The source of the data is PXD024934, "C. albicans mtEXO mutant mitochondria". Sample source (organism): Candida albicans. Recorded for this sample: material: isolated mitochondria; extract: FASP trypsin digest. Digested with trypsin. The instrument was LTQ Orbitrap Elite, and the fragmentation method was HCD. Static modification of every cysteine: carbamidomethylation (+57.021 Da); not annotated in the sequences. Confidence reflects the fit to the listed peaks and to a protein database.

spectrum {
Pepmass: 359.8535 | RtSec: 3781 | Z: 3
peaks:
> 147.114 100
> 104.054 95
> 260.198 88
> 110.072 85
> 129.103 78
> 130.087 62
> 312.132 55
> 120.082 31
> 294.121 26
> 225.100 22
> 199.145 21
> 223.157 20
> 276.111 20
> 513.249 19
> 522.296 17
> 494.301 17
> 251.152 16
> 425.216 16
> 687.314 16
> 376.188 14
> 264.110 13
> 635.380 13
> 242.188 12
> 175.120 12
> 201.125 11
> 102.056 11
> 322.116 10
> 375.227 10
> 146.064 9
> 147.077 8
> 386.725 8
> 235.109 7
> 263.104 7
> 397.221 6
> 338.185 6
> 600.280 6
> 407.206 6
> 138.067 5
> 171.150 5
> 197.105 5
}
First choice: MSSHIFDLK (confidence 0.99)
Modified residues: none
Chemical formula: C48H76N12O14S
Explained intensity: 82%
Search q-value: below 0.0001
Protein's organism: Candida albicans
Observed mass: 1076.539 Da
Fragment assignments: 147.114 y1 | 260.198 y2 | 375.227 y3 | 522.296 y4 | 635.380 y5 | 386.725 y6^2 | 129.103 y1-18 | 130.087 y1-17 | 242.188 y2-18 | 197.105 internal SH-28 | 223.157 internal HI-28 | 225.100 internal SH | 235.109 internal FD-28 | 251.152 internal HI | 263.104 internal FD | 294.121 internal SSH-18 | 312.132 internal SSH | 338.185 internal SHI | 376.188 internal IFD | 425.216 internal SSHI | 513.249 internal HIFD | 104.054 immonium M | 110.072 immonium H | 120.082 immonium F